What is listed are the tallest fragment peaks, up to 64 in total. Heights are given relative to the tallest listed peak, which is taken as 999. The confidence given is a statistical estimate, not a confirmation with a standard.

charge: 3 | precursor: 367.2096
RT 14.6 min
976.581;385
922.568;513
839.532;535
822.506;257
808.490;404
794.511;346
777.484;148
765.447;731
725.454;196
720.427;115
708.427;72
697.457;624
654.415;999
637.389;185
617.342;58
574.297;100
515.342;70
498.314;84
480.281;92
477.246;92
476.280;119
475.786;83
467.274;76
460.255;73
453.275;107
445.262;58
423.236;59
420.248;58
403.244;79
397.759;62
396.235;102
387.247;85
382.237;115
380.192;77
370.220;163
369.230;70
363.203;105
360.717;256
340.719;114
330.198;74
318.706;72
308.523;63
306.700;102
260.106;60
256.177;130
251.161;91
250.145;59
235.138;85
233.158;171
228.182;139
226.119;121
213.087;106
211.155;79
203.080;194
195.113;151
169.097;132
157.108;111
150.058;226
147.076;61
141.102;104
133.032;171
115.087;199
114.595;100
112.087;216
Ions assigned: y1 +M = 150.06 | b2 +RV = 256.18 | b3 +N = 370.22 | b4 +K = 498.31 | b5 +R = 654.42 | b6 +A = 725.45 | b7 +P = 822.51 | b8^2+ +Q = 475.79 | y2-H2O = 260.11 | b5-NH3 = 637.39 | b5-H2O^2+ = 318.71 | b6-NH3 = 708.43 | b7-NH3^2+ = 403.24 | b8-NH3^2+ = 467.27 | a2 = 228.18 | a6 = 697.46 | a7 = 794.51 | immonium R-NH3 = 112.09
Peptide candidates:
- RVNKRAPQM 0.99
Mods: none
Intensity explained: 37%
Backbone bonds with an ion: 7 of 8
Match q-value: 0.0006
Protein's organism: Homo sapiens
Observed mass: 1098.607 Da
Order not shown by the fragments: R1-V2

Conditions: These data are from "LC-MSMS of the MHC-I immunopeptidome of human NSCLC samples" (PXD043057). The sample comes from Homo sapiens. Conditions of this sample: material: lung tumor tissue; clinical group: non-small cell lung carcinoma; extract: MHC class I immunoprecipitation (W6/32), eluted peptides. Protease: none. Recorded on orbitrap.